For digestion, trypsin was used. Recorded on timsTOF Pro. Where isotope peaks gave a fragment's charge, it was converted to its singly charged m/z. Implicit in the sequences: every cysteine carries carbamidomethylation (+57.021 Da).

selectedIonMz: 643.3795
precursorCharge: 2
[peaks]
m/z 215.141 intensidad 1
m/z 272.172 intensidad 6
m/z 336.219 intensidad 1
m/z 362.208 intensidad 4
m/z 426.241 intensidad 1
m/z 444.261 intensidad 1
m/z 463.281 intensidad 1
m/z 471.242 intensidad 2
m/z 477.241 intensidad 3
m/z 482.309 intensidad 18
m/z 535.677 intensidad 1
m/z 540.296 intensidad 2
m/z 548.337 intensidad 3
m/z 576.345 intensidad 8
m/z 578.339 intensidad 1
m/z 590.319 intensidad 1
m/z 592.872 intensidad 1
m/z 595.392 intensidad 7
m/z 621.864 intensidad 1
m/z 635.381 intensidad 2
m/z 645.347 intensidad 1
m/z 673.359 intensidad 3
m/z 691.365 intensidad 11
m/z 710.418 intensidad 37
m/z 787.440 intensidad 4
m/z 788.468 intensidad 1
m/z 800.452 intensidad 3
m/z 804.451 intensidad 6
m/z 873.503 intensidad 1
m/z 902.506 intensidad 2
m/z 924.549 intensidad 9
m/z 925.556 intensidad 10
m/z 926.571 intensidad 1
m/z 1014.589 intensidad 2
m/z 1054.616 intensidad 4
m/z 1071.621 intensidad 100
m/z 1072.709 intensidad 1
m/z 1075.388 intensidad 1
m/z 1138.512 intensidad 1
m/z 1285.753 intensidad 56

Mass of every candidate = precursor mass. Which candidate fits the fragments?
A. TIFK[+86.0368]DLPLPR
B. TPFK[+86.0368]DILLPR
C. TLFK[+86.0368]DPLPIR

A

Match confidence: probable, 90%
Fragment ions:
* 215.141 = b2
* 272.172 = y2
* 362.208 = b3
* 482.309 = y4
* 576.345 = b4
* 590.319 = int IFK[+86.0368]D
* 595.392 = y5
* 673.359 = b5-H2O
* 691.365 = b5
* 710.418 = y6
* 804.451 = b6
* 924.549 = y7
* 925.556 = y7 iso1
* 1014.589 = b8
* 1071.621 = y8
* 1285.753 = prec